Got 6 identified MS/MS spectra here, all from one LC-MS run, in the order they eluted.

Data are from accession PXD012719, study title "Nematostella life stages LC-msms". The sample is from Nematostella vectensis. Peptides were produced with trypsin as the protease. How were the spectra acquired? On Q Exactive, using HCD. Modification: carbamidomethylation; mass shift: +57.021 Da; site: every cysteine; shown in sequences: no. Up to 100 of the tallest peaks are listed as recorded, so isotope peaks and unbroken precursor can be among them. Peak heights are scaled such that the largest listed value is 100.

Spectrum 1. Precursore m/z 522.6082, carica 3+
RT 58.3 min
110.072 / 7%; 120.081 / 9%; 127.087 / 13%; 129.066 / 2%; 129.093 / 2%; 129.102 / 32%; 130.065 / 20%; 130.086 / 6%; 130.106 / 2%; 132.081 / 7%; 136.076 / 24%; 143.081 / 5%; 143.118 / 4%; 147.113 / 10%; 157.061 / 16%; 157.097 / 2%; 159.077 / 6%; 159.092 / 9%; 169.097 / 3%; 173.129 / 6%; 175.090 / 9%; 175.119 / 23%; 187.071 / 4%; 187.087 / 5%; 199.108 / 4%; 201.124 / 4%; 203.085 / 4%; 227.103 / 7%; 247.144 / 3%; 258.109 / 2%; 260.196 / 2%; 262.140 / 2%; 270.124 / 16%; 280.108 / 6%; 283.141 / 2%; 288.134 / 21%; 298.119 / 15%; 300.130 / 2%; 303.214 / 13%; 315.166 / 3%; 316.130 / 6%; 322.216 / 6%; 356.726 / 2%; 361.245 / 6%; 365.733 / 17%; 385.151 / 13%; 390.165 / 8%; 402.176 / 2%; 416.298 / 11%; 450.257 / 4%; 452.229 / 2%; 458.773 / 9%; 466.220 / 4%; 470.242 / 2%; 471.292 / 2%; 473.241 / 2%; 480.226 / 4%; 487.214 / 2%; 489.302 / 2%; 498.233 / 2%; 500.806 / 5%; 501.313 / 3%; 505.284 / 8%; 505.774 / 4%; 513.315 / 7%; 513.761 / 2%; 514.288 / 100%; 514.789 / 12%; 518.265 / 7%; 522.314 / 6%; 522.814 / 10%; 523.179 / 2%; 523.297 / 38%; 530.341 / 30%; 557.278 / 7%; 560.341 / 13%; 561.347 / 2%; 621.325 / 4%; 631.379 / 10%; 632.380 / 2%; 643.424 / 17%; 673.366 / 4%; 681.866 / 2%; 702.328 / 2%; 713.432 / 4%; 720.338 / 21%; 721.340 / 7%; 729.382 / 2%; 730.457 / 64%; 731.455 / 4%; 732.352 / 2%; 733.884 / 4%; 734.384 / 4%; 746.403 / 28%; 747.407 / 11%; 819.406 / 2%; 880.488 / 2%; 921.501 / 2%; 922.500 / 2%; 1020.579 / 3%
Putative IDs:
1. AMKPEYVDAAQTLK picked at isotope +1 (near certain, 99%)
Peaks accounted for: 147.113 -> y1; 260.196 -> y2; 361.245 -> y3; 489.302 -> y4; 560.341 -> y5; 631.379 -> y6; 746.403 -> y7; 681.866 -> y12^2; 203.085 -> b2; 557.278 -> b5; 720.338 -> b6; 819.406 -> b7; 129.102 -> y1-H2O; 130.086 -> y1-NH3; 471.292 -> y4-H2O; 729.382 -> y7-NH3; 702.328 -> b6-H2O; 175.090 -> a2; 136.076 -> imm(Y); 130.106 -> y1-H2O isotope; 561.347 -> y5 isotope; 632.380 -> y6 isotope; 721.340 -> b6 isotope; 747.407 -> y7 isotope

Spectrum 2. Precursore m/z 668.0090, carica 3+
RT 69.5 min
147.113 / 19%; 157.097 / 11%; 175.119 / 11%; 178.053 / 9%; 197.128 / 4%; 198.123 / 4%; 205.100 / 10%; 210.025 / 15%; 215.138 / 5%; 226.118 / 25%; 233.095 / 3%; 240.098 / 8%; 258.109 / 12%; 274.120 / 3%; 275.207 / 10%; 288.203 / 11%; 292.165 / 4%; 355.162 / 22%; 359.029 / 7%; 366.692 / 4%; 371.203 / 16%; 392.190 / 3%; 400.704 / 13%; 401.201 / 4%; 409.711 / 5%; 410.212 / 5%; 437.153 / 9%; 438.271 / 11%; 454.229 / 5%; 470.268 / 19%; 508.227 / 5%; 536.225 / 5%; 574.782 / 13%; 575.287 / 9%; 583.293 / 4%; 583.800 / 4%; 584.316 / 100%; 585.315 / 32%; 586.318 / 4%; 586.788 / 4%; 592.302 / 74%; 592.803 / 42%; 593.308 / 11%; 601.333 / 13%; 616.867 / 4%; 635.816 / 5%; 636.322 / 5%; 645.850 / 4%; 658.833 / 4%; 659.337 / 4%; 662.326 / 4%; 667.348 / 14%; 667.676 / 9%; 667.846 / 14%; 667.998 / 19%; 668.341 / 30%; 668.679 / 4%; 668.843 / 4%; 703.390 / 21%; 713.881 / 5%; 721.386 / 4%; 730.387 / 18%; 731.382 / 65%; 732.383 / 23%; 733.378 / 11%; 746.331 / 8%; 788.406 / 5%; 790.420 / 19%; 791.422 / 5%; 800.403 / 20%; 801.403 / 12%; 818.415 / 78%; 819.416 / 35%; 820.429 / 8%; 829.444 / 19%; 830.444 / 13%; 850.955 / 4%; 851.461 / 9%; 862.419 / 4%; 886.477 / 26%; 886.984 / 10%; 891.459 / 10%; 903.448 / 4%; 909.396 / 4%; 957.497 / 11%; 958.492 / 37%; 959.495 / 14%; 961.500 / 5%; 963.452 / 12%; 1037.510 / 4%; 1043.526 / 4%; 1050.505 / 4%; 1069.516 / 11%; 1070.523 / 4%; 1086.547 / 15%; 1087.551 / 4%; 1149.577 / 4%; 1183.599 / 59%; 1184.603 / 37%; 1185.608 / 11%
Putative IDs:
1. RVDVNFSPQEVEYYKK picked at isotope +1 (near certain, 99%)
Peaks accounted for: 147.113 -> y1; 275.207 -> y2; 438.271 -> y3; 601.333 -> y4; 829.444 -> y6; 958.492 -> y7; 1086.547 -> y8; 1183.599 -> y9; 592.302 -> y9^2; 635.816 -> y10^2; 371.203 -> b3; 470.268 -> b4; 584.316 -> b5; 731.382 -> b6; 818.415 -> b7; 409.711 -> b7^2; 1043.526 -> b9; 586.788 -> b10^2; 1069.516 -> y8-NH3; 583.293 -> y9-H2O^2; 800.403 -> b7-H2O; 400.704 -> b7-H2O^2; 401.201 -> b7-NH3^2; 703.390 -> a6; 790.420 -> a7; 667.676 -> parent^3; 198.123 -> int PQ-CO; 226.118 -> int PQ; 240.098 -> int QE-H2O; 258.109 -> int QE; 292.165 -> int YK; 355.162 -> int PQE; 454.229 -> int PQEV; 746.331 -> int PQEVEY; 410.212 -> b7^2 isotope; 585.315 -> b5 isotope; 586.318 -> b5 2nd isotope; 592.803 -> y9^2 isotope; 593.308 -> y9^2 2nd isotope; 636.322 -> y10^2 isotope; 732.383 -> b6 isotope; 791.422 -> a7 isotope; 801.403 -> b7-H2O isotope; 819.416 -> b7 isotope; 830.444 -> y6 isotope; 959.495 -> y7 isotope; 1070.523 -> y8-NH3 isotope; 1087.551 -> y8 isotope; 1184.603 -> y9 isotope; 1185.608 -> y9 2nd isotope

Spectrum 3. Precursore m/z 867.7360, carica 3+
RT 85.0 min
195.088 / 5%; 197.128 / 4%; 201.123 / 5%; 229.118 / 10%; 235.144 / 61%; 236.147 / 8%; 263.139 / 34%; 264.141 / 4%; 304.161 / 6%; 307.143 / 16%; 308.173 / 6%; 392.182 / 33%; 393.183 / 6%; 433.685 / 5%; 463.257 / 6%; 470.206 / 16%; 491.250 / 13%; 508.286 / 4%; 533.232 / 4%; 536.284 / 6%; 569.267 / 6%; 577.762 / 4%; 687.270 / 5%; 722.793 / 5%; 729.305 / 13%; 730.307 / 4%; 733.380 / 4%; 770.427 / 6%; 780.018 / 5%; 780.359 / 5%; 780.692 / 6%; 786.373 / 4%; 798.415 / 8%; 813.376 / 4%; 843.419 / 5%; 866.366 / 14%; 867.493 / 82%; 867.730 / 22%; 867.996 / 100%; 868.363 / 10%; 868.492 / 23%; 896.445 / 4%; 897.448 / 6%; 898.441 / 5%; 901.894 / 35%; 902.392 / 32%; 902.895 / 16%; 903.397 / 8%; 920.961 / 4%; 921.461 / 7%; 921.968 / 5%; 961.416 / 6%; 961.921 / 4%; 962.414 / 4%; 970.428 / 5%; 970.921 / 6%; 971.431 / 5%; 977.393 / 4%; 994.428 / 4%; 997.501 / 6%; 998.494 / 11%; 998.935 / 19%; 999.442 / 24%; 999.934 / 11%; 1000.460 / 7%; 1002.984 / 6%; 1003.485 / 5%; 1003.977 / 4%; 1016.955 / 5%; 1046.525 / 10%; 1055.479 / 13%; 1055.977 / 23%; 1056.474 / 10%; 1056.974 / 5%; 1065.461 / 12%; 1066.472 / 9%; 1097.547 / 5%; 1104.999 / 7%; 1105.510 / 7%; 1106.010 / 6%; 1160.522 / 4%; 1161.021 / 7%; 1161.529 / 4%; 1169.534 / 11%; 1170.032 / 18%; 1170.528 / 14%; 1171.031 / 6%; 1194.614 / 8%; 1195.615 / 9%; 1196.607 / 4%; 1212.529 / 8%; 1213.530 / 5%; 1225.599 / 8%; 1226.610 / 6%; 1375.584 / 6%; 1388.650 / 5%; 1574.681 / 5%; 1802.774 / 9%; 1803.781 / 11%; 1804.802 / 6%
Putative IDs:
1. YVEVIGHPMAQYFAQHCVYCK picked at isotope +1 (near certain, 99%)
Peaks accounted for: 307.143 -> y2; 470.206 -> y3; 569.267 -> y4; 729.305 -> y5; 433.685 -> y6^2; 994.428 -> y7; 1065.461 -> y8; 533.232 -> y8^2; 1212.529 -> y9; 1375.584 -> y10; 1574.681 -> y12; 1802.774 -> y14; 901.894 -> y14^2; 970.428 -> y15^2; 998.935 -> y16^2; 1055.479 -> y17^2; 1104.999 -> y18^2; 1169.534 -> y19^2; 780.018 -> y19^3; 263.139 -> b2; 392.182 -> b3; 491.250 -> b4; 798.415 -> b7; 1097.547 -> b10; 1225.599 -> b11; 1388.650 -> b12; 977.393 -> y7-NH3; 1160.522 -> y19-H2O^2; 1161.021 -> y19-NH3^2; 235.144 -> a2; 463.257 -> a4; 195.088 -> int GH; 201.123 -> int VE-CO; 229.118 -> int VE; 308.173 -> int IGH; 236.147 -> a2 isotope; 264.141 -> b2 isotope; 393.183 -> b3 isotope; 730.307 -> y5 isotope; 780.359 -> y19^3 isotope; 780.692 -> y19^3 2nd isotope; 902.392 -> y14^2 isotope; 902.895 -> y14^2 2nd isotope; 903.397 -> y14^2 3rd isotope; 970.921 -> y15^2 isotope; 971.431 -> y15^2 2nd isotope; 999.442 -> y16^2 isotope; 1055.977 -> y17^2 isotope; 1056.474 -> y17^2 2nd isotope; 1056.974 -> y17^2 3rd isotope; 1066.472 -> y8 isotope; 1105.510 -> y18^2 isotope; 1106.010 -> y18^2 2nd isotope; 1161.529 -> y19-NH3^2 isotope; 1170.032 -> y19^2 isotope; 1170.528 -> y19^2 2nd isotope; 1171.031 -> y19^2 3rd isotope; 1213.530 -> y9 isotope; 1226.610 -> b11 isotope; 1803.781 -> y14 isotope

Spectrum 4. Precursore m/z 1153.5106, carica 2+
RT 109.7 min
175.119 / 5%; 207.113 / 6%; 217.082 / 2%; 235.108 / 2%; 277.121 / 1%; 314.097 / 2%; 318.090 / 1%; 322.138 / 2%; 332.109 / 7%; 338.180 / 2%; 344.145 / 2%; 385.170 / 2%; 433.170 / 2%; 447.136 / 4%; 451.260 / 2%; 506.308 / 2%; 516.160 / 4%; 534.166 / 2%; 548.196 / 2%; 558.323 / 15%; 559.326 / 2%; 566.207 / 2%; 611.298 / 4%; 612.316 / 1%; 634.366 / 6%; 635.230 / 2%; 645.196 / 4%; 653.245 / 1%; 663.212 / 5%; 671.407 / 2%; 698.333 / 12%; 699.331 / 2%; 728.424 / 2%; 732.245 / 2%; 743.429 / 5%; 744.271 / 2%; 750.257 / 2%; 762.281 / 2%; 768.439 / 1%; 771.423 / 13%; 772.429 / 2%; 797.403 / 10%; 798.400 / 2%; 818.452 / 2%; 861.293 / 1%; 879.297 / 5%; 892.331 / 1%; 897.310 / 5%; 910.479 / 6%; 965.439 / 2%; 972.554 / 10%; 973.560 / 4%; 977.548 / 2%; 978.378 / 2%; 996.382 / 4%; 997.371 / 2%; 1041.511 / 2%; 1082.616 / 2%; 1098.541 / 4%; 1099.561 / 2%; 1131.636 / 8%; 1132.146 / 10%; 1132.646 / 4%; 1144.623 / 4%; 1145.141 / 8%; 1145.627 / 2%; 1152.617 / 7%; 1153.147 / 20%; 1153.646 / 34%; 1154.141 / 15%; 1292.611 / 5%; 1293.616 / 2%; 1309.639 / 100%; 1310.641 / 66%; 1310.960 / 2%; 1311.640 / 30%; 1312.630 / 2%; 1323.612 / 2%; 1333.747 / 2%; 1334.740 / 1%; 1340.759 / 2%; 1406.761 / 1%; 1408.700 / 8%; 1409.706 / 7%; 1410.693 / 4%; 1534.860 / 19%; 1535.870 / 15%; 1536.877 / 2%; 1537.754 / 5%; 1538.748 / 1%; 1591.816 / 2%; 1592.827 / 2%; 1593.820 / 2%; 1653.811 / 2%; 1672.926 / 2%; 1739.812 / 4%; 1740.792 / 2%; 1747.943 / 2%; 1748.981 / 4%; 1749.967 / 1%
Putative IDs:
1. SFSEDSDEVPNGMIVSCLYR picked at isotope +1 (near certain, 99%)
Peaks accounted for: 175.119 -> y1; 338.180 -> y2; 451.260 -> y3; 611.298 -> y4; 698.333 -> y5; 797.403 -> y6; 910.479 -> y7; 1041.511 -> y8; 1098.541 -> y9; 1309.639 -> y11; 1408.700 -> y12; 1537.754 -> y13; 1739.812 -> y15; 235.108 -> b2; 322.138 -> b3; 566.207 -> b5; 653.245 -> b6; 897.310 -> b8; 996.382 -> b9; 1292.611 -> y11-NH3; 433.170 -> b4-H2O; 548.196 -> b5-H2O; 635.230 -> b6-H2O; 750.257 -> b7-H2O; 879.297 -> b8-H2O; 978.378 -> b9-H2O; 207.113 -> a2; 217.082 -> int SE; 314.097 -> int SED-H2O; 332.109 -> int SED; 344.145 -> int DEV; 447.136 -> int EDSD; 612.316 -> int PNGMIV; 699.331 -> y5 isotope; 798.400 -> y6 isotope; 1293.616 -> y11-NH3 isotope; 1310.641 -> y11 isotope; 1311.640 -> y11 2nd isotope; 1409.706 -> y12 isotope; 1538.748 -> y13 isotope

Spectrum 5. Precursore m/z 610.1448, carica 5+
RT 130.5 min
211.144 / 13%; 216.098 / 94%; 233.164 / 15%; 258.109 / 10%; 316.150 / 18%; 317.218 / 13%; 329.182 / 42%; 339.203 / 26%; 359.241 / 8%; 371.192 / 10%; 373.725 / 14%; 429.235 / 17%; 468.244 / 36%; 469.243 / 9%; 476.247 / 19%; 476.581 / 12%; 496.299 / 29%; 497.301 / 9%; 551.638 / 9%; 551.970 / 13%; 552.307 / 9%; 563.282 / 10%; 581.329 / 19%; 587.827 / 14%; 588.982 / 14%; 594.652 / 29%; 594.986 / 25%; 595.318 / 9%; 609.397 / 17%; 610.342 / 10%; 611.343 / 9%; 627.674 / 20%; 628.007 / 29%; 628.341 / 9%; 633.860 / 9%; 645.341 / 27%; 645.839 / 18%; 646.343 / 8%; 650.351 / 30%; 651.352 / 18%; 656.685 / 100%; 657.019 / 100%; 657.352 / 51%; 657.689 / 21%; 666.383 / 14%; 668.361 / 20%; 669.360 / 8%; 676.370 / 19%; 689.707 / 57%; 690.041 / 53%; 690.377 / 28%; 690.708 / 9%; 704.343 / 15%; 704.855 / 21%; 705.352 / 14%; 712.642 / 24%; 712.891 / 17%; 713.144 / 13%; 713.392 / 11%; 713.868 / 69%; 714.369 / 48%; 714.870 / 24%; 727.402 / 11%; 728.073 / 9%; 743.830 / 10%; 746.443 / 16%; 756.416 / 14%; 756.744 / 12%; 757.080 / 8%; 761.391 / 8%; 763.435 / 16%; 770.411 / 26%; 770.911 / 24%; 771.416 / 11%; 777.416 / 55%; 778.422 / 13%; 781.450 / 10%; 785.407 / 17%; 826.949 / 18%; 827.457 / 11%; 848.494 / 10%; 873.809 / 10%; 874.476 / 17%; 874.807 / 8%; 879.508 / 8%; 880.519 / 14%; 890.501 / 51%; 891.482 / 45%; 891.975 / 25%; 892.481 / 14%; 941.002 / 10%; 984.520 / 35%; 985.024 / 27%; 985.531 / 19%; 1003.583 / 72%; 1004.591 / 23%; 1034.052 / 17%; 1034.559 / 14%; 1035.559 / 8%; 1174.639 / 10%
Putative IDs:
1. VVPIQELSLVSVELIHDATGAQHLHIAR picked at isotope +1 (near certain, 99%)
Peaks accounted for: 359.241 -> y3; 496.299 -> y4; 746.443 -> y6; 373.725 -> y6^2; 1174.639 -> y11; 587.827 -> y11^2; 645.341 -> y12^2; 713.868 -> y13^2; 476.247 -> y13^3; 770.411 -> y14^2; 826.949 -> y15^2; 551.638 -> y15^3; 891.482 -> y16^2; 594.652 -> y16^3; 941.002 -> y17^2; 627.674 -> y17^3; 984.520 -> y18^2; 656.685 -> y18^3; 1034.052 -> y19^2; 689.707 -> y19^3; 727.402 -> y20^3; 756.416 -> y21^3; 666.383 -> b6; 848.494 -> b8-H2O; 211.144 -> int PI; 258.109 -> int QE; 316.150 -> int SVE; 339.203 -> int PIQ; 371.192 -> int IQE; 429.235 -> int SVEL; 468.244 -> int PIQE; 581.329 -> int PIQEL; 668.361 -> int PIQELS; 476.581 -> y13^3 isotope; 497.301 -> y4 isotope; 551.970 -> y15^3 isotope; 552.307 -> y15^3 2nd isotope; 594.986 -> y16^3 isotope; 595.318 -> y16^3 2nd isotope; 628.007 -> y17^3 isotope; 628.341 -> y17^3 2nd isotope; 645.839 -> y12^2 isotope; 646.343 -> y12^2 2nd isotope; 657.019 -> y18^3 isotope; 657.352 -> y18^3 2nd isotope; 657.689 -> y18^3 3rd isotope; 669.360 -> int PIQELS isotope; 690.041 -> y19^3 isotope; 690.377 -> y19^3 2nd isotope; 690.708 -> y19^3 3rd isotope; 714.369 -> y13^2 isotope; 714.870 -> y13^2 2nd isotope; 756.744 -> y21^3 isotope; 757.080 -> y21^3 2nd isotope; 770.911 -> y14^2 isotope; 771.416 -> y14^2 2nd isotope; 827.457 -> y15^2 isotope; 985.024 -> y18^2 isotope; 985.531 -> y18^2 2nd isotope; 1034.559 -> y19^2 isotope

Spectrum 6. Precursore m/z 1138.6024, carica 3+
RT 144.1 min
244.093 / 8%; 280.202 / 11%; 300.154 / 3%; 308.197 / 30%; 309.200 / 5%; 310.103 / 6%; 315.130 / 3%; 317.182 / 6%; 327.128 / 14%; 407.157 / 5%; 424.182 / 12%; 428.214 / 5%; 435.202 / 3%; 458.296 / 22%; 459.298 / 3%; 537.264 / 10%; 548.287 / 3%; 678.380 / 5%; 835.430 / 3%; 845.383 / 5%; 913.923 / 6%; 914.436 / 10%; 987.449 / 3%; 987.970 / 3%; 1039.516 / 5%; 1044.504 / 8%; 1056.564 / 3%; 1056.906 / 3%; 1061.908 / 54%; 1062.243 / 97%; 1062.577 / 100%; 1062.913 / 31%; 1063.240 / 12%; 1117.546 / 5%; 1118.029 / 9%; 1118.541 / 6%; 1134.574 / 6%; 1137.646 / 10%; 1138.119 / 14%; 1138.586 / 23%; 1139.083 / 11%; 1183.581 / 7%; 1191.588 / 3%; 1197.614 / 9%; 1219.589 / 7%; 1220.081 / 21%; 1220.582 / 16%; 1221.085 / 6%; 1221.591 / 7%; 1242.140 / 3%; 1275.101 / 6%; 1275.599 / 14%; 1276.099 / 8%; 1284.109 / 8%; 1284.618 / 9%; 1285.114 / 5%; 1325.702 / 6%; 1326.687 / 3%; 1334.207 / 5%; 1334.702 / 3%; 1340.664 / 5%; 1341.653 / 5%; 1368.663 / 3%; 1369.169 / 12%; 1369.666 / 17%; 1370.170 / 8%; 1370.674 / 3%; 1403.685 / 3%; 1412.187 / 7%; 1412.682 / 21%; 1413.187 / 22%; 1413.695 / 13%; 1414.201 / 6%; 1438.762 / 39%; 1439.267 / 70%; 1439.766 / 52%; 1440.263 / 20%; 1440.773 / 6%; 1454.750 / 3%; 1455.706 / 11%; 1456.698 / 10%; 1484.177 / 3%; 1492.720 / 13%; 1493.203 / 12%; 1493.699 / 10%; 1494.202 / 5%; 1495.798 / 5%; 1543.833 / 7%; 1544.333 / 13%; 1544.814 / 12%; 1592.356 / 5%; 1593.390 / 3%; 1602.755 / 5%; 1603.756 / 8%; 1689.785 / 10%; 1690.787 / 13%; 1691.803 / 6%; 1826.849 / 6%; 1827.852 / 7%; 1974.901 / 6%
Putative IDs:
1. NDPPIPLAIVDATIESELAQKYEVQGYPTLK picked at isotope +1 (very likely, 90%)
Peaks accounted for: 458.296 -> y4; 678.380 -> y6; 1197.614 -> y10; 1325.702 -> y11; 1134.574 -> y20^2; 1438.762 -> y26^2; 1543.833 -> y28^2; 1592.356 -> y29^2; 1061.908 -> y29^3; 327.128 -> b3; 424.182 -> b4; 537.264 -> b5; 1183.581 -> y21-NH3^2; 310.103 -> b3-NH3; 407.157 -> b4-NH3; 308.197 -> int PPI; 309.200 -> int PPI isotope; 459.298 -> y4 isotope; 1062.243 -> y29^3 isotope; 1062.577 -> y29^3 2nd isotope; 1062.913 -> y29^3 3rd isotope; 1439.267 -> y26^2 isotope; 1439.766 -> y26^2 2nd isotope; 1440.263 -> y26^2 3rd isotope; 1544.333 -> y28^2 isotope